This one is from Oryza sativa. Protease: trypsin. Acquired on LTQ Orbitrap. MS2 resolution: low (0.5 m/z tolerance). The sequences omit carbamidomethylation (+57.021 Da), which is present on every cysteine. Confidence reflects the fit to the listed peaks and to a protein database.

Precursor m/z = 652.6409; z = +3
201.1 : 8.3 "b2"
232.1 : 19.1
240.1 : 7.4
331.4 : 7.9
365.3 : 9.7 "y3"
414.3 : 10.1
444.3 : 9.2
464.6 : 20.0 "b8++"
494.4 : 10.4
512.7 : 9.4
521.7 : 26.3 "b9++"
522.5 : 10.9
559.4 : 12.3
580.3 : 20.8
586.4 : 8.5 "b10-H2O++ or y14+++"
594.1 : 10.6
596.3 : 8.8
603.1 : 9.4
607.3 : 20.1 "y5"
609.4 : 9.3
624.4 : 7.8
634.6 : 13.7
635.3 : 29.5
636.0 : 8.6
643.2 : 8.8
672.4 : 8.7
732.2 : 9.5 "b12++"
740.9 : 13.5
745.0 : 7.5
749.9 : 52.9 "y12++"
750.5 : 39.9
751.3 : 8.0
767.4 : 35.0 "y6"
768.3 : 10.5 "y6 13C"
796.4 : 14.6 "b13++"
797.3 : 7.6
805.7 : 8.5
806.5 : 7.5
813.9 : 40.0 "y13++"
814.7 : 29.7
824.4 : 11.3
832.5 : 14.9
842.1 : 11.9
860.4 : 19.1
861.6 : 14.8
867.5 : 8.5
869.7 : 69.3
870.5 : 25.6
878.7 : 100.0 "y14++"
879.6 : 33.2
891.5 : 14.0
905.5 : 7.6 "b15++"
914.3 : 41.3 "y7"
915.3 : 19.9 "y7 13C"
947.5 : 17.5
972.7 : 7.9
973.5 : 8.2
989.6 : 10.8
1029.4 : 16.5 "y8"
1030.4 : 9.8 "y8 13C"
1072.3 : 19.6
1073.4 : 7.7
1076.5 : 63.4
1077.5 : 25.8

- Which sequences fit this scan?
  SLEKPKEDDFCLEMSK
Chance of being right: 0.99
Next best: n/a